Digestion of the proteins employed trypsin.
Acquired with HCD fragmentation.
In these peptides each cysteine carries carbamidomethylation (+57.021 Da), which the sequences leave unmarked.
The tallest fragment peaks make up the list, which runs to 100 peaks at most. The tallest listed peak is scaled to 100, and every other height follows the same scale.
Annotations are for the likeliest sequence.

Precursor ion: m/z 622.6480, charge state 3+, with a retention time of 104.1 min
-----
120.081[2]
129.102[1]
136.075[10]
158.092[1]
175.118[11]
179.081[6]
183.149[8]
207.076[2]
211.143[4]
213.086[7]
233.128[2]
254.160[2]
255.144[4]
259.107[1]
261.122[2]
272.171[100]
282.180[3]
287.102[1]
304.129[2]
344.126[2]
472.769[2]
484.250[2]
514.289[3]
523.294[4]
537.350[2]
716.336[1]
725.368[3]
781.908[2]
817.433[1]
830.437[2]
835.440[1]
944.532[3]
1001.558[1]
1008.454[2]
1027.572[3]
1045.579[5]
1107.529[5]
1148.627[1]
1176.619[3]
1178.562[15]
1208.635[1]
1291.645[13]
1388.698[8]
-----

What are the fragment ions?
175.118 y1 +R, 272.171 y2 +P, 484.250 y4 +PD, 716.336 y6 +TM, 725.368 y12²⁺, 781.908 y13²⁺ +L, 830.437 y14²⁺ +P, 207.076 b1 +(+43.01)-Y, 304.129 b2 +P, 158.092 y1-NH3, 254.160 y2-H2O, 255.144 y2-NH3, 1008.454 y8-H2O, 179.081 a1, 183.149 int PL-CO, 211.143 int PL, 213.086 int PD, 282.180 int PLA, 344.126 int MPD, 537.350 int PLAVR, 120.081 Imm-F, 136.075 Imm-Y

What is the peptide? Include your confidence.
(+43.01)-YPLAVRPFYTMPDPR [firm]

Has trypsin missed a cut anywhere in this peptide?
None.

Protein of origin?
Aspartate--tRNA ligase, cytoplasmic (DARS1, P14868), residues 394 to 408.

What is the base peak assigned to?
You are looking at y2 at m/z 272.171, which corresponds to the last 2 residues (PR), charge 1+.

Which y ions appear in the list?
y1, y2, y4, y6, y12, y13 and y14.